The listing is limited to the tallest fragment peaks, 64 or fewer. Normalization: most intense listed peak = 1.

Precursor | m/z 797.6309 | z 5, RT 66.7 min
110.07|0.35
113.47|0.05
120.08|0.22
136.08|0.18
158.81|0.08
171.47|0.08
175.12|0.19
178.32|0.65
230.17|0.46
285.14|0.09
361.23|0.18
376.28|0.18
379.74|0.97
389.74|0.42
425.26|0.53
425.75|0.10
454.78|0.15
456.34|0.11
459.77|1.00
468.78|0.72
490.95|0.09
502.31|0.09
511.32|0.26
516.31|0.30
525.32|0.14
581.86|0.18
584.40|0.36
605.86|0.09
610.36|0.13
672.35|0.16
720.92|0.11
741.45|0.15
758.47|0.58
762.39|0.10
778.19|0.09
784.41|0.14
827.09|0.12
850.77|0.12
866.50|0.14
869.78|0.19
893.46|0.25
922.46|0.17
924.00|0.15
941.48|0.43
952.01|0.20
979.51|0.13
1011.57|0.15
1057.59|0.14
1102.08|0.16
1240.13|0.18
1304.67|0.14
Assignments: {"175.12": "y1", "758.47": "y4", "379.74": "y4^2", "866.50": "y11^2", "924.00": "y12^2", "1102.08": "y15^2", "1240.13": "y17^2", "827.09": "y17^3", "850.77": "y18^3", "869.78": "y19^3", "893.46": "y20^3", "922.46": "y21^3", "941.48": "y22^3", "456.34": "b2", "584.40": "b3", "361.23": "b4^2", "389.74": "b5^2", "425.26": "b6^2", "468.78": "b7^2", "525.32": "b8^2", "581.86": "b9^2", "741.45": "y4-NH3", "979.51": "y13-NH3^2", "459.77": "b7-H2O^2", "516.31": "b8-H2O^2", "110.07": "immonium H", "120.08": "immonium F", "230.17": "cleaved tag"}
Ranking:
1) (tmt)-LLQHGASLLGSAGAEFEVQDEK(tmt)SGEVDPK(tmt)ER, probability 99%
Modifications: a TMT 6/10/11-plex tag on the N-terminus, a TMT 6/10/11-plex tag on K22 and a TMT 6/10/11-plex tag on K29
Mass error: -0.7 ppm
Bond coverage: 18 of 30
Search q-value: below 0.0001
Residues whose order the peaks leave open: L1-L2, E15-F16, E17-Q19, E21-D27, P28-E30

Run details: The sample comes from Homo sapiens. Recorded for this sample: material: cultured cells. Protease: trypsin. Setup: Orbitrap Fusion Lumos, HCD.